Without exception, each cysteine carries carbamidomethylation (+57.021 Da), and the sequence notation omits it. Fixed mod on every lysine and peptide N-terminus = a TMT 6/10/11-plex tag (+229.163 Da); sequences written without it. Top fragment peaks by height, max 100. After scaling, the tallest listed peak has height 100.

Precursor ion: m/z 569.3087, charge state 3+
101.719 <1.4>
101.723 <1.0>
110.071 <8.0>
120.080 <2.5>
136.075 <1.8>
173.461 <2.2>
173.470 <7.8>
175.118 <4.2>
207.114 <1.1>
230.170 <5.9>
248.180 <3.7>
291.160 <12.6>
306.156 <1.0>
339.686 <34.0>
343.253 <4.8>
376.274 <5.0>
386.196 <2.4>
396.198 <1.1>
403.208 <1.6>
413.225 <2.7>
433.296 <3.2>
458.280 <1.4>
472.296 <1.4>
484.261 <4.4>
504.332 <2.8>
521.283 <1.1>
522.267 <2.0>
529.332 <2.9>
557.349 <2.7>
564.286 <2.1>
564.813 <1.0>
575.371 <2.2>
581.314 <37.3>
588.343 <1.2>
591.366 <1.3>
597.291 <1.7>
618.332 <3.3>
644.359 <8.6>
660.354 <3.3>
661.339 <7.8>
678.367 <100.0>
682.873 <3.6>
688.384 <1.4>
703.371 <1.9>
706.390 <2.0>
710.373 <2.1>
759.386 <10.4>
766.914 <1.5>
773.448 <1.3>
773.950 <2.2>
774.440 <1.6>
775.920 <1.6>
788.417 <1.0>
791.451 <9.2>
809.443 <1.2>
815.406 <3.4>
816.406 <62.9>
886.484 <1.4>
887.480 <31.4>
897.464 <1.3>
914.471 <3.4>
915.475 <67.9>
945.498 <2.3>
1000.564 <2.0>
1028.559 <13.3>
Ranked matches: {"LWDDGVIPPAHTR": "99%"}
Modifications: only the fixed ones
Share of listed intensity explained: 84%
Protein's organism: Chaetomium thermophilum
Observed mass: 1704.904 Da
Residues the ladder does not order: H11-T12
Fragment ions: 110.071: imm(H), 175.118: y1, 207.114: y3^2, 230.170: cleaved tag, 291.160: y5^2, 306.156: int PAH, 339.686: y6^2, 343.253: b1, 396.198: y3-NH3, 403.208: int PPAH, 413.225: y3, 484.261: y4, 529.332: b2, 564.286: y5-NH3, 581.314: y5, 644.359: b3, 660.354: y6-H2O, 661.339: y6-NH3, 678.367: y6, 759.386: b4, 788.417: a5, 791.451: y7, 816.406: b5, 887.480: a6, 897.464: b6-H2O, 915.475: b6, 1000.564: a7, 1028.559: b7

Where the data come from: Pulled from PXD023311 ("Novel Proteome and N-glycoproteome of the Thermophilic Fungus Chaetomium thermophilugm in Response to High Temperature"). Material from Thermochaetoides thermophila was analysed. The digest was prepared with trypsin. The spectra come from Q Exactive Plus, and fragmentation was by HCD.